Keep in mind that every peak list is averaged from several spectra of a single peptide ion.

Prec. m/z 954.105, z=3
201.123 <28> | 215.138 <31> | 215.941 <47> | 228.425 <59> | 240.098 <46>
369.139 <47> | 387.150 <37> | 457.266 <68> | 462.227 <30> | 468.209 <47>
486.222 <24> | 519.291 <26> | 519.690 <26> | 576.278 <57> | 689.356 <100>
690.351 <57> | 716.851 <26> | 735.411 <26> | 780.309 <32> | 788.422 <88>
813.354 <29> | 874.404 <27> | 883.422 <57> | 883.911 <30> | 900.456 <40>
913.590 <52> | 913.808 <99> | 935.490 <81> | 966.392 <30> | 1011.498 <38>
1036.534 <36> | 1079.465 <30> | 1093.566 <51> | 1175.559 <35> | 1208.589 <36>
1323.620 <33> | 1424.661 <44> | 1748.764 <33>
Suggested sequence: EQEVYMGEIPLM(ox)TDN(deam)GTFVINGTER
Reliability: 80%
Also possible: EQEVYM(ox)GEIPLMTDN(deam)GTFVINGTER (15%)
From protein: DNA-directed RNA polymerase subunit beta (rpoB, P0A8V2)
Assignments (best match): 462.23 is y4 | 576.28 is y5 | 689.36 is y6 | 788.42 is y7 | 935.49 is y8 | 1036.53 is y9 | 1093.57 is y10 | 1208.59 is y11 | 1323.62 is y12 | 1424.66 is y13 | 387.15 is b3 | 486.22 is b4 | 780.31 is b6 | 966.39 is b8 | 1079.47 is b9 | 240.10 is b2-H2O | 369.14 is b3-H2O | 468.21 is b4-H2O | 690.35 is y6 isotope

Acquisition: organism=Escherichia coli. Peptides were fragmented with HCD.